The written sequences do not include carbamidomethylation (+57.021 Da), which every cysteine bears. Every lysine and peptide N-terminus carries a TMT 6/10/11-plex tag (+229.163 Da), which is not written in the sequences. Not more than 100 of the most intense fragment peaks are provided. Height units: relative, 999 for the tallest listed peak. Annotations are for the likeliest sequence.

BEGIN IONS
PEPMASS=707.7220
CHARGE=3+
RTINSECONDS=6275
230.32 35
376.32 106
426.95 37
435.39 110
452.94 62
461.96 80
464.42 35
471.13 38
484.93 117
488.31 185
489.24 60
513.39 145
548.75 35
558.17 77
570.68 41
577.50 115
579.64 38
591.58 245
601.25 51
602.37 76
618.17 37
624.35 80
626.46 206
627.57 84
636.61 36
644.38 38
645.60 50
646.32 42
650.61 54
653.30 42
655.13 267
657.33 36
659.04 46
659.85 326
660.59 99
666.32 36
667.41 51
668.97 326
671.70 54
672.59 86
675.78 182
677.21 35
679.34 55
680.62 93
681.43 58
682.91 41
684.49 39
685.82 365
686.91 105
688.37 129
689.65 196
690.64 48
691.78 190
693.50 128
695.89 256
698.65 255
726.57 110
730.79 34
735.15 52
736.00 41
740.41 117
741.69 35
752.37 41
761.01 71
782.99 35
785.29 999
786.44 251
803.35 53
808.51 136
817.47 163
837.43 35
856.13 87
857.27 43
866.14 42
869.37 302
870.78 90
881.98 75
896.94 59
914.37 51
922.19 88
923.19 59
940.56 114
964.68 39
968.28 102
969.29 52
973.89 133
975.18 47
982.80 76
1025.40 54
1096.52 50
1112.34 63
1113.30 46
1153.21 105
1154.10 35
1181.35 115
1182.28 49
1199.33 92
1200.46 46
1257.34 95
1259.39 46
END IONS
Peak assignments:
y4	488.31
y5 +L	601.25
y6 +S	688.37
y7 +P	785.29
y10 +SSH	1096.52
y11^2 +G	577.50
y13^2 +EV	691.78
y17^2	896.94
b3 +VIA	513.39
b4 +I	626.46
b5 +N	740.41
b6 +E	869.37
b11^2	668.97
b13^2 +PS	761.01
b14^2 +L	817.47
b15^2 +P	866.14
b17^2 +SE	973.89
b10-H2O^2	591.58
b11-H2O^2	659.85
b14-H2O^2	808.51
a7	940.56
y4 isotope	489.24
b4 isotope	627.57
y7 isotope	786.44
Best candidate: VIAINEVGSSHPSLPSER - 0.99
Share of listed intensity explained: 44% | Bonds covered: 13 of 17 | Measured neutral mass: 2120.144 Da | Residues the ladder does not order: I2-A3, S9-H11, S16-E17

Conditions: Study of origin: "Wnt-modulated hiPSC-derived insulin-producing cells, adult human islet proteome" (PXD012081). Sample organism: Homo sapiens. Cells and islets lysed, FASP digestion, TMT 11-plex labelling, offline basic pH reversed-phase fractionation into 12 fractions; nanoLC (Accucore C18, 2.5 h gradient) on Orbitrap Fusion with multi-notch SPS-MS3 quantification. Conditions of this sample: run type: fraction series; material: hiPSC-derived pancreatic endocrine cells and adult pancreatic islets (mixed in TMT pool); extract: basic pH reversed-phase peptide fraction. The digest was prepared with trypsin. Spectra were acquired by CID fragmentation; the instrument was Orbitrap Fusion. Fragments were measured at unit resolution, so match them within 0.5 m/z.